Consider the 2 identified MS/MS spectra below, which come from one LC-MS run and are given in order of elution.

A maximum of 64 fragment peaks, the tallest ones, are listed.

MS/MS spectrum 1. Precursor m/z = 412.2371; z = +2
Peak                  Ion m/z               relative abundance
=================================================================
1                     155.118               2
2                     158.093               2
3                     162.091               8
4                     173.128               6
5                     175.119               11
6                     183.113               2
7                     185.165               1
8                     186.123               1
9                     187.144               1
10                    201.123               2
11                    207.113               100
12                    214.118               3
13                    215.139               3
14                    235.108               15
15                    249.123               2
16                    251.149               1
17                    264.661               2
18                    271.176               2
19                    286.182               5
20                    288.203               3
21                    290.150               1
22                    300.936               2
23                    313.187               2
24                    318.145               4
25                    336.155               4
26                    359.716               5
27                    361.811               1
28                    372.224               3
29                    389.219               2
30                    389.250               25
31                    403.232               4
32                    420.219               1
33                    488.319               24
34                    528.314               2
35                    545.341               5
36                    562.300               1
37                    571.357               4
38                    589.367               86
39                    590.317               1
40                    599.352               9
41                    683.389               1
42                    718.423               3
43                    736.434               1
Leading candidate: SFTVTLR - very strong
Error: -0.4 ppm; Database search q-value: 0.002; Observed mass: 822.460 Da
Annotated peaks:
158.093 → y1-NH3
173.128 → internal TV-CO
175.119 → y1
183.113 → internal TV-H2O
187.144 → internal TL-CO
201.123 → internal TV
207.113 → a2
215.139 → internal TL
235.108 → b2
249.123 → internal FT
271.176 → y2-NH3
286.182 → y5-H2O^2+
288.203 → y2
318.145 → b3-H2O
336.155 → b3
359.716 → y6-H2O^2+
372.224 → y3-NH3
389.250 → y3
403.232 → precursor-H2O^2+
488.319 → y4
571.357 → y5-H2O
589.367 → y5
718.423 → y6-H2O
736.434 → y6

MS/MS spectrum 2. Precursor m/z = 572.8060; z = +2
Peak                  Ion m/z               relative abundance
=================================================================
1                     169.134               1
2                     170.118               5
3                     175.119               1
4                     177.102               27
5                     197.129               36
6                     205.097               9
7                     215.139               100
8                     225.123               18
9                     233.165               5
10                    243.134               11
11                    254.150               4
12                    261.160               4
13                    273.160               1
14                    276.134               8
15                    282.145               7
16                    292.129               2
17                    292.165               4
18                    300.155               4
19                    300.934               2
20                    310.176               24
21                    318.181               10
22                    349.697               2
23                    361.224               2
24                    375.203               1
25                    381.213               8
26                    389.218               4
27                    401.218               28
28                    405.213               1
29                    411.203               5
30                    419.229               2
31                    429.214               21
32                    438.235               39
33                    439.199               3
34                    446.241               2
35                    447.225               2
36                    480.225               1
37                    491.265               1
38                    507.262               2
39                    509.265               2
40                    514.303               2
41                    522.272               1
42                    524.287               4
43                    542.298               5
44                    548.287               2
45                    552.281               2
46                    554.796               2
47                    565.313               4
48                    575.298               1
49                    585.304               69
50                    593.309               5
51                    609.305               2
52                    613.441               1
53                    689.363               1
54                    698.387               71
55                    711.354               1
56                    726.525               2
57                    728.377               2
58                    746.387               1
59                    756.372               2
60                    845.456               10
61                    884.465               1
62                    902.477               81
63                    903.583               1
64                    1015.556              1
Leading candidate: EIGFLFGAYK - very strong
Error: +0.9 ppm; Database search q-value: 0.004; Observed mass: 1143.597 Da
Annotated peaks:
177.102 → internal GF-CO
205.097 → internal GF
215.139 → a2
225.123 → b2-H2O
233.165 → internal FL-CO
243.134 → b2
261.160 → internal FL
276.134 → internal FGA
282.145 → b3-H2O
292.129 → internal GAY
292.165 → y2-H2O
300.155 → b3
310.176 → y2
318.181 → internal IGF
349.697 → y6^2+
381.213 → y3
389.218 → internal LFGA
419.229 → a4
429.214 → b4-H2O
438.235 → y4
439.199 → internal FGAY
447.225 → b4
542.298 → b5-H2O
585.304 → y5
689.363 → b6-H2O
698.387 → y6
746.387 → b7-H2O
845.456 → y7
902.477 → y8
1015.556 → y9

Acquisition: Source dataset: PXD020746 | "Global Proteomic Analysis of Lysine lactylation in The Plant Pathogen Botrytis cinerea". Mycelia grown in YEPD, lysed in urea buffer, TCA/acetone precipitated, trypsin digested, high-pH reverse-phase fractionated, anti-lactyllysine immunoaffinity enriched; nanoLC C18 reversed-phase, Q Exactive Orbitrap data-dependent MS/MS. Experimental condition: organism: Botrytis cinerea; strain: B05.10; material: mycelium; genotype: wild type; medium: YEPD; extract: anti-lactyllysine enriched tryptic peptides. The protease here was trypsin. Instrument = Q Exactive HF; fragmentation = HCD.